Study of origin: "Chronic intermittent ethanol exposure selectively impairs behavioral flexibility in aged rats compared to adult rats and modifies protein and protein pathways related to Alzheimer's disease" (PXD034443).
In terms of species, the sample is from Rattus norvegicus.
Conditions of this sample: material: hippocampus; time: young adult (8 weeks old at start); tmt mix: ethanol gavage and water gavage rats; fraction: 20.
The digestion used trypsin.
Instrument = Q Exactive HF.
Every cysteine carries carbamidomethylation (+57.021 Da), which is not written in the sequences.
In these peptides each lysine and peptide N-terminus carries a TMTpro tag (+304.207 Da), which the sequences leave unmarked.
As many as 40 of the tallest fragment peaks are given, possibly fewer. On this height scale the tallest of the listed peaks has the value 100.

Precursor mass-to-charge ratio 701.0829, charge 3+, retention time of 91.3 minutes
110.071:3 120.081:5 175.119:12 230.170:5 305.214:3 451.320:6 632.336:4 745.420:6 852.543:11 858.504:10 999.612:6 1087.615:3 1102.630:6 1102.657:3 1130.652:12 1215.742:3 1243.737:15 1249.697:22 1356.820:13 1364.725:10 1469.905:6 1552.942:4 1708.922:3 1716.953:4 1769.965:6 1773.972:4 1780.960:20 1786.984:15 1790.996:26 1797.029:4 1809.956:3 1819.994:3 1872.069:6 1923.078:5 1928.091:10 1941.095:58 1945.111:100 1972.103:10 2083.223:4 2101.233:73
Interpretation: KDFMILLTNLER (confident, 99%)
Mods: only the fixed ones
Elemental formula: C83[13C]14H163N19[15N]4O25S
Calculated mass: 2100.2262 Da
Precursor error: +0.3 ppm
Cleavages seen: 8 of 11
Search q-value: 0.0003
Measured neutral mass: 2100.227 Da
Residues the ladder does not order: T8-E11
Interpreted peaks: {"imm F": 120.081, "y1": 175.119, "intact tag": 305.214, "y5": 632.336, "y6": 745.420, "b2": 852.543, "y7": 858.504, "b3": 999.612, "y9": 1102.630, "a4": 1102.657, "b4": 1130.652, "a5": 1215.742, "b5": 1243.737, "y10": 1249.697, "b6": 1356.820, "y11": 1364.725, "b7": 1469.905, "b8-H2O": 1552.942, "p": 2101.233}